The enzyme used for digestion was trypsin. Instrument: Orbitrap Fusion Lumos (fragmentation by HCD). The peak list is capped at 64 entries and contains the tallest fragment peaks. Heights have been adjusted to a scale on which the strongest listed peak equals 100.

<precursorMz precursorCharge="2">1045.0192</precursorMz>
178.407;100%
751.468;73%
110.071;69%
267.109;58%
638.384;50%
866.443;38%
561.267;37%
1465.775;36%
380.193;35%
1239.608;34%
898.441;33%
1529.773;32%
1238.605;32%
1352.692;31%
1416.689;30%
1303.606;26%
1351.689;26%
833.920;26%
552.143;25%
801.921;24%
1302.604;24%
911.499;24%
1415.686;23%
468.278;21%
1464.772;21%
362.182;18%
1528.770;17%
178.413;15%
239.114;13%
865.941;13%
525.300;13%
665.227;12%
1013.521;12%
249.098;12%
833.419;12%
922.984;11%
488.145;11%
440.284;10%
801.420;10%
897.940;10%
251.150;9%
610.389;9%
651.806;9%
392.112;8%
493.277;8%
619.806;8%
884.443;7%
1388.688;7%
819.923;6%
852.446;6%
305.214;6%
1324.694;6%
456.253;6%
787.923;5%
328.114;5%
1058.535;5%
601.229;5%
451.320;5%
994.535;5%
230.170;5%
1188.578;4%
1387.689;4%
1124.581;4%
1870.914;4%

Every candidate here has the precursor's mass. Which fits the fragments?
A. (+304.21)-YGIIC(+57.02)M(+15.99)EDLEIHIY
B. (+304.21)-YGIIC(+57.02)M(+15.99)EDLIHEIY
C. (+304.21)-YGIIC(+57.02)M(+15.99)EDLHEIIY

Answer: B, (+304.21)-YGIIC(+57.02)M(+15.99)EDLIHEIY. b and y ions matched in the spectrum: 9 for A, 12 for B and 9 for C.

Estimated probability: 99%
Fragment matches: 110.071 imm(H), 305.214 whole tag, 362.182 internal-IHE-H2O, 380.193 internal-IHE, 392.112 internal-M(+15.99)ED, 440.284 a1, 468.278 b1, 493.277 internal-LIHE, 525.300 b2, 552.143 internal-C(+57.02)M(+15.99)ED, 561.267 y4, 610.389 a3, 638.384 b3, 751.468 b4, 833.419 b11++, 897.940 b12++, 911.499 b5, 994.535 b6-CH4SO, 1058.535 b6, 1238.605 b8-CH4SO, 1239.608 b8-CH4SO 13C, 1302.604 b8, 1303.606 b8 13C, 1351.689 b9-CH4SO, 1352.692 b9-CH4SO 13C, 1387.689 a9, 1388.688 a9 13C, 1415.686 b9, 1416.689 b9 13C, 1464.772 b10-CH4SO, 1465.775 b10-CH4SO 13C, 1528.770 b10